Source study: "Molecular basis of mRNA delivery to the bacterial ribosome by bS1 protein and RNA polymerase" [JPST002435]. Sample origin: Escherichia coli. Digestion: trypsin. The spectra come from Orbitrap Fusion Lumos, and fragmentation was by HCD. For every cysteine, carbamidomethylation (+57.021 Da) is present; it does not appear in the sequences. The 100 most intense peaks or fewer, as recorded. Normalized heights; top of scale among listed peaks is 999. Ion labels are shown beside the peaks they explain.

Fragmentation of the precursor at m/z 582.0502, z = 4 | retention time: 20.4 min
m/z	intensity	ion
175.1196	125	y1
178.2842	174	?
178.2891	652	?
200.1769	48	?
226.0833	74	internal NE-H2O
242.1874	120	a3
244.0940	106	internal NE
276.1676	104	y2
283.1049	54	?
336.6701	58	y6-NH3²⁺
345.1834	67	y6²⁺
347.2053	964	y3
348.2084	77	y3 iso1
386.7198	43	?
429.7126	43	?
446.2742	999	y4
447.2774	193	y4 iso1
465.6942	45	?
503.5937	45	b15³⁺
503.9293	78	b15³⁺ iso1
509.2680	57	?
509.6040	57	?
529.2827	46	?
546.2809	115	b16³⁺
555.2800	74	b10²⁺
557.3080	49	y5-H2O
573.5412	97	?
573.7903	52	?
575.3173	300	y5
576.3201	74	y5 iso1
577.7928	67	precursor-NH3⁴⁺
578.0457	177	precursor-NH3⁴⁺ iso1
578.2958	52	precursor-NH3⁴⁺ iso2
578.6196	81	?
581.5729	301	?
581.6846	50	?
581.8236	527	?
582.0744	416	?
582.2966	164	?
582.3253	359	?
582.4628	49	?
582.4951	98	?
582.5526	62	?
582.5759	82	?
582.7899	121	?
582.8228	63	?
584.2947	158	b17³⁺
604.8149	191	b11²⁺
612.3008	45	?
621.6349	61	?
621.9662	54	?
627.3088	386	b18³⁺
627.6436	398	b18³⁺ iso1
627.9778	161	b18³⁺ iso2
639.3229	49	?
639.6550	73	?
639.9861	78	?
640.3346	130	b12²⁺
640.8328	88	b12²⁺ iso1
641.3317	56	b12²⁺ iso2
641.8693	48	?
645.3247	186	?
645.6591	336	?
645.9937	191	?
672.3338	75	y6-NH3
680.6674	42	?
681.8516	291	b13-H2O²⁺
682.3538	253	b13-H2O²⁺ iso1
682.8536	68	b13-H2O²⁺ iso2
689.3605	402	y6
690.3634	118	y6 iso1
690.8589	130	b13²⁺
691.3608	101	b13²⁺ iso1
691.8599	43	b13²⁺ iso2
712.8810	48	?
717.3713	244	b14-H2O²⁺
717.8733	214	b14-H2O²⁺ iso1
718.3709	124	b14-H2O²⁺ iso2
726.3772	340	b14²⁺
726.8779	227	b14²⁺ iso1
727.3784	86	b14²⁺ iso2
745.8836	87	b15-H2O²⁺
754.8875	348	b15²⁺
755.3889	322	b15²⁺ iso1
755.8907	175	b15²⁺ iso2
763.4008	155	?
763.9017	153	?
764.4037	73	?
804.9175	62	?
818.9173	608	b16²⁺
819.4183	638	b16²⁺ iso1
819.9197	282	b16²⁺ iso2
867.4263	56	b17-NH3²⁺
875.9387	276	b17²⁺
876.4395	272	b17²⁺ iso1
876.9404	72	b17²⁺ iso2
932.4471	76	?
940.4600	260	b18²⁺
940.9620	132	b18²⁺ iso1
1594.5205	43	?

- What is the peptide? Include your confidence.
  GLVVEAHHHEVATAGQNEVATR (firm)

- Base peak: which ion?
  Ion y4 is the peak at m/z 446.2742: the last 4 residues (VATR), charge 1+.

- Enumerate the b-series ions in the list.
  b10, b11, b12, b13, b14, b15, b16, b17 and b18.

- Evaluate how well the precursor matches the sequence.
  Using the theoretical m/z of 582.0478, one obtains an error of +4.1 ppm.